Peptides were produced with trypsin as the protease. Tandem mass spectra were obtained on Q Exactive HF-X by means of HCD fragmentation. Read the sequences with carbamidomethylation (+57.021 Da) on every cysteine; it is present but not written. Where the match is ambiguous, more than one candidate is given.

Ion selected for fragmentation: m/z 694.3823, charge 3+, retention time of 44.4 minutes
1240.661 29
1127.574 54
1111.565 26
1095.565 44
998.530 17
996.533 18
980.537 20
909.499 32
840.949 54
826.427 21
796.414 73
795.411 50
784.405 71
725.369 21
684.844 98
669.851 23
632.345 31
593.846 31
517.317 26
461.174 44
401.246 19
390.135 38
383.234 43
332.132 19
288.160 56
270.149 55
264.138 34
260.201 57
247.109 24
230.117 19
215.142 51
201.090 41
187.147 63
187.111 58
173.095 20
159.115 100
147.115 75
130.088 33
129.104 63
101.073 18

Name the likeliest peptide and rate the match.
SVTIITQNIDGLHQAAGSQK
Certainty: 0.99
Other possibilities: none

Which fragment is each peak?
* 147.12 = y1
* 826.43 = y8
* 996.53 = y10
* 1111.57 = y11
* 669.85 = y13^2
* 784.41 = y15^2
* 840.95 = y16^2
* 632.35 = y18^3
* 187.11 = b2
* 288.16 = b3
* 401.25 = b4
* 129.10 = y1-H2O
* 130.09 = y1-NH3
* 173.10 = y3-NH3^2
* 725.37 = y14-NH3^2
* 270.15 = b3-H2O
* 383.23 = b4-H2O
* 159.12 = a2
* 187.15 = int TI-CO
* 215.14 = int TI
* 230.12 = int TQ
* 101.07 = imm(Q)